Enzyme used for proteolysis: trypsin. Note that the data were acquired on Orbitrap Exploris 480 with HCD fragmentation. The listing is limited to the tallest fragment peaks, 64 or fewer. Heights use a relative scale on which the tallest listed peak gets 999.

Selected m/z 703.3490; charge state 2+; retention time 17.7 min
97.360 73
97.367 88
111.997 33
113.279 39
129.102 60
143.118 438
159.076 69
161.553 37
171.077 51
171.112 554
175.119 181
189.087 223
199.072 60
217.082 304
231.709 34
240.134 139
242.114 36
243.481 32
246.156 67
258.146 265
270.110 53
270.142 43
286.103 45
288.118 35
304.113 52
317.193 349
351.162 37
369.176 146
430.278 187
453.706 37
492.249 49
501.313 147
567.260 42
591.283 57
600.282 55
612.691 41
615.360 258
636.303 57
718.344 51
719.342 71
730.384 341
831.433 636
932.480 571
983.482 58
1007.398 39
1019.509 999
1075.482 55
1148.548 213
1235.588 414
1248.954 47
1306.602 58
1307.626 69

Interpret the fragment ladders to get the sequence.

Precursor: m/z 703.3490; charge: 2+; neutral mass: 1404.683 Da.

y ladder, read from the C-terminal end, beginning with water plus a proton (19.018):
y1 175.119: +156.101 = R
y2 246.156: +71.037 = A
y3 317.193: +71.037 = A
y4 430.278: +113.085 = L/I
y5 501.313: +71.035 = A
y6 615.360: +114.047 = N
y7 730.384: +115.024 = D
y8 831.433: +101.049 = T
y9 932.480: +101.047 = T
y10 1019.509: +87.029 = S
y11 1148.548: +129.039 = E
y12 1235.588: +87.040 = S
Last y ion to MH+: 170.10 = a gap (could be A + V, or G + L/I, in either order)

The b series is read from the N-terminus and starts from a proton (1.007):
b2 171.112: +170.105 = a gap (could be A + V, or G + L/I, in either order)
b3 258.146: +87.034 = S

Together the steps give <gap 170.105>SESTTDNALAAR, with each open stretch written as its mass. L stands for leucine or isoleucine, which have the same mass.

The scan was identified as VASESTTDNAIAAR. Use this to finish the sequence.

- VA: calculated 170.106, observed 170.105
The whole peptide comes to 1404.684 Da, against 1404.683 measured.

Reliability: confident, 99%
Peak labels: 1019.51 [y10], 831.43 [y8], 932.48 [y9], 171.11 [b2], 143.12 [a2], 1235.59 [y12], 317.19 [y3], 730.38 [y7], 217.08 [internal SE], 258.15 [b3], 615.36 [y6], 189.09 [internal ST], 1148.55 [y11], 430.28 [y4], 175.12 [y1], 501.31 [y5], 369.18 [b4-H2O], 240.13 [b3-H2O], 159.08 [internal AS], 246.16 [y2], 199.07 [internal SE-H2O], 270.11 [internal ASE-H2O], 304.11 [internal SES], 171.08 [internal ST-H2O], 286.10 [internal SES-H2O], 288.12 [internal ASE]